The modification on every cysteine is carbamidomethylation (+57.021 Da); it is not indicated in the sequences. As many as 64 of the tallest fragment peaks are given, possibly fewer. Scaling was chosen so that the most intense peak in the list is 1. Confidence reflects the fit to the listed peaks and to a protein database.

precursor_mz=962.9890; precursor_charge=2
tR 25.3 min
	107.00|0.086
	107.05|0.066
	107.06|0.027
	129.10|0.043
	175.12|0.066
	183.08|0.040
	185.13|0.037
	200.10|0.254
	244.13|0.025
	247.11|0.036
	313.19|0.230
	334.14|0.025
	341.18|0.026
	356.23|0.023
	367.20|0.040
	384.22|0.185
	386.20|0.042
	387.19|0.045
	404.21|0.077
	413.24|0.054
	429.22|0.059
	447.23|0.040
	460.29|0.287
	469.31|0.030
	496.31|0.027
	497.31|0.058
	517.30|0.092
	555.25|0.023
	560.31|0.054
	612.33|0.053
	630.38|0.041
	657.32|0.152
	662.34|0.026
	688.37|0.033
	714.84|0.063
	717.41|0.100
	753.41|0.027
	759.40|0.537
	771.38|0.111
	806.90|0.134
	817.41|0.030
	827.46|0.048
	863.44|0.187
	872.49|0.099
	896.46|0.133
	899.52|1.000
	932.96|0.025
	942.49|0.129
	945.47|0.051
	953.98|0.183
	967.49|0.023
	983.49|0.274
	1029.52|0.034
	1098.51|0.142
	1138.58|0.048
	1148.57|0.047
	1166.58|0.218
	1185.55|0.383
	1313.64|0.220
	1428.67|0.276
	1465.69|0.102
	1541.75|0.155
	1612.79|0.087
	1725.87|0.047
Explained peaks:
175.12  y1
183.08  b2-17
185.13  int(LA)
200.10  b2
244.13  int(DK)
313.19  b3
356.23  a4
367.20  b4-17
384.22  b4
387.19  int(SDAL)
413.24  int(LALD)
460.29  y4
469.31  a5
497.31  b5
612.33  b6
657.32  y12(2+)
662.34  y6
714.84  y13(2+)
759.40  y7
771.38  y14(2+)
806.90  y15(2+)
827.46  b8
863.44  y16(2+)
896.46  y8
942.49  b9
953.98  prec-18(2+)
983.49  y9
1029.52  b10
1098.51  y10
1138.58  a11
1148.57  b11-18
1166.58  b11
1185.55  y11
1313.64  y12
1428.67  y13
1465.69  b14
1541.75  y14
1612.79  y15
1725.87  y16
Candidates, best first:
1) AQLALDKSDSHPSDALTR	confident
Mods: none; Elemental formula: C80H133N25O30; Theoretical neutral mass: 1923.9650 Da; Precursor mass error: -0.8 ppm; Share of listed intensity explained: 71%; Cleavages seen: 13 of 17; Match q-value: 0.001; From protein: Very long-chain specific acyl-CoA dehydrogenase, mitochondrial (ACADVL, P49748); Location: 45-62; Species: Homo sapiens; Precursor neutral mass: 1923.963 Da; Termini: one end was not made by the enzyme; Residues the ladder does not order: A1-Q2, S13-D14, A15-T17

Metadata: This one is from Homo sapiens. Sample conditions: material: right atrium biopsy; clinical group: mitral valve regurgitation; fraction: 3. Enzymatic digestion was performed using trypsin. The measurements used Q Exactive as the mass spectrometer and HCD for fragmentation.